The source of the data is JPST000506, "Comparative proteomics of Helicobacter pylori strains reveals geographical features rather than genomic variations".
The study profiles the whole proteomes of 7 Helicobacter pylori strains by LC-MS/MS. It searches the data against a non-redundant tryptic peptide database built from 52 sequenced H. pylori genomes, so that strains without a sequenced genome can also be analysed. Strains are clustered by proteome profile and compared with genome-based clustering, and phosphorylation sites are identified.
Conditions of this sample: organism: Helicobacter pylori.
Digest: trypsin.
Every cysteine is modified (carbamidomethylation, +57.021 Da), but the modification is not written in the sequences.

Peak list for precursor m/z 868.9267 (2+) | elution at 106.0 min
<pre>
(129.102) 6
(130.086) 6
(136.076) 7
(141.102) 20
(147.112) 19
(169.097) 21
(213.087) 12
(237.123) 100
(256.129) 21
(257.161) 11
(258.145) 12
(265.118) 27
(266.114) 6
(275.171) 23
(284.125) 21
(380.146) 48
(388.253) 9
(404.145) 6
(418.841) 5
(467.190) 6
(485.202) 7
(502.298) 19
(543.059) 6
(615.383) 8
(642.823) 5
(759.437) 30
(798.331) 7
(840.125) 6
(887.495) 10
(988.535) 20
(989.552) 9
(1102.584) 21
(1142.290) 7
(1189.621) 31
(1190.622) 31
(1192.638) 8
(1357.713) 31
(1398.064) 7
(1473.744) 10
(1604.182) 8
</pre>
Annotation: 147.112 y1, 275.171 y2, 388.253 y3, 502.298 y4, 615.383 y5, 759.437 y7, 887.495 y8, 988.535 y9, 1102.584 y10, 1189.621 y11, 1357.713 y13, 265.118 b2, 380.146 b3, 129.102 y1-H2O, 130.086 y1-NH3, 257.161 y2-H2O, 258.145 y2-NH3, 237.123 a2, 141.102 int(PA-CO), 169.097 int(PA), 213.087 int(DP), 256.129 int(PAS), 284.125 int(DPA), 136.076 imm Y, 1190.622 y11 13C
Putative peptide: TYDPASNTQGSLNLQK, 99%
Molecular formula: C73H117N21O28
Precursor error: +0.7 ppm
Matched intensity: 85%
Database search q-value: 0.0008
Neutral mass: 1735.839 Da
Residues the ladder does not order: T1-Y2, P4-A5, G10-S11